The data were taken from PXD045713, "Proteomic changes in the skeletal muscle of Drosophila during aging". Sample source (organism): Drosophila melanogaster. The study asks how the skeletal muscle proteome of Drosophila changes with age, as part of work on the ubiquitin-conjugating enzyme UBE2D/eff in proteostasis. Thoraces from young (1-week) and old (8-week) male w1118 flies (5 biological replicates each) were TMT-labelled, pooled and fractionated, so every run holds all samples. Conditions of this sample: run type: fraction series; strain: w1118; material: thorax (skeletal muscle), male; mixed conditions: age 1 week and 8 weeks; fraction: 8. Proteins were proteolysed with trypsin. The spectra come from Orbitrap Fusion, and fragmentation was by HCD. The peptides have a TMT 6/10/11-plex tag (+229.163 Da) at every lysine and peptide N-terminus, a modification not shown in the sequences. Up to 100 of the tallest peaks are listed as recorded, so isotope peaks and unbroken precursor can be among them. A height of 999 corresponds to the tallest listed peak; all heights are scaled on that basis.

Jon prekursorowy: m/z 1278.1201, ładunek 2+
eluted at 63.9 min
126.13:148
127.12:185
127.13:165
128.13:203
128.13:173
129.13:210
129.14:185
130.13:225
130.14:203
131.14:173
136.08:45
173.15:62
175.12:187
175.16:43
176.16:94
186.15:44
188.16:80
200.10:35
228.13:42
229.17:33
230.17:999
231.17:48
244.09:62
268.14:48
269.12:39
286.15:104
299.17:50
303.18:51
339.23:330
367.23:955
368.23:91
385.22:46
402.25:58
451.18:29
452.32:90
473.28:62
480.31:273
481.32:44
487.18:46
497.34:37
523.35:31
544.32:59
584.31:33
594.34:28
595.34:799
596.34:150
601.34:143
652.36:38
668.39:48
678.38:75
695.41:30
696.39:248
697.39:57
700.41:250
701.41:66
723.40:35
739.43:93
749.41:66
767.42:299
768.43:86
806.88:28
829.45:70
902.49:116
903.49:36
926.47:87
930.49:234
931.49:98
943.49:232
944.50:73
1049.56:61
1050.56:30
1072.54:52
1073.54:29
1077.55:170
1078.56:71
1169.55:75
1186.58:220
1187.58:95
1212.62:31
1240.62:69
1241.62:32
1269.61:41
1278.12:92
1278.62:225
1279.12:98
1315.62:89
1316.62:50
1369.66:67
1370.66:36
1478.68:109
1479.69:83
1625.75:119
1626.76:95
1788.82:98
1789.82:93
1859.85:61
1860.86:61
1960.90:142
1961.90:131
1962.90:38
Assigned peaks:
126.13 tag reporter
127.12 tag reporter
127.13 tag reporter
128.13 tag reporter
128.13 tag reporter
129.13 tag reporter
129.14 tag reporter
130.13 tag reporter
130.14 tag reporter
131.14 tag reporter
136.08 Y immonium
175.12 y1
200.10 internal-GAA
228.13 internal-VQ
230.17 cleaved tag
231.17 cleaved tag iso1
244.09 internal-EN
286.15 y2-NH3
299.17 internal-AVQ
303.18 y2
339.23 a1
367.23 b1
368.23 b1 iso1
385.22 y3-NH3
402.25 y3
451.18 internal-DTAY
452.32 a2
473.28 y4
480.31 b2
481.32 b2 iso1
487.18 internal-ENEN
544.32 y5
584.31 y6-NH3
595.34 b3
596.34 b3 iso1
601.34 y6
668.39 a4
678.38 b4-H2O
696.39 b4
697.39 b4 iso1
700.41 y7
701.41 y7 iso1
739.43 a5
749.41 b5-H2O
767.42 b5
768.43 b5 iso1
806.88 b11²⁺
829.45 y8
902.49 a6
903.49 a6 iso1
926.47 y9-NH3
930.49 b6
931.49 b6 iso1
943.49 y9
944.50 y9 iso1
1049.56 a7
1050.56 a7 iso1
1072.54 y10
1073.54 y10 iso1
1077.55 b7
1078.56 b7 iso1
1169.55 y11-NH3
1186.58 y11
1187.58 y11 iso1
1212.62 a8
1240.62 b8
1241.62 b8 iso1
1269.61 p-NH3²⁺
1278.12 p²⁺
1278.62 p²⁺ iso1
1279.12 p²⁺ iso2
1315.62 y12
1316.62 y12 iso1
1369.66 b9
1370.66 b9 iso1
1478.68 y13
1479.69 y13 iso1
1625.75 y14
1626.76 y14 iso1
1788.82 y15
1789.82 y15 iso1
1859.85 y16
1860.86 y16 iso1
1960.90 y17
1961.90 y17 iso1
1962.90 y17 iso2
Proposed sequence: HIDTAYFYENENEVGAAVQR
ID confidence: confident
Alternatives: none close
Modified residues: only the fixed ones | Molecular formula: C110[13C]4H168N29[15N]O37 | Theoretical neutral mass: 2554.2291 Da | Intensity explained: 95% | Bond coverage: 19 of 19 | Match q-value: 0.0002 | Stretches of unproven order: none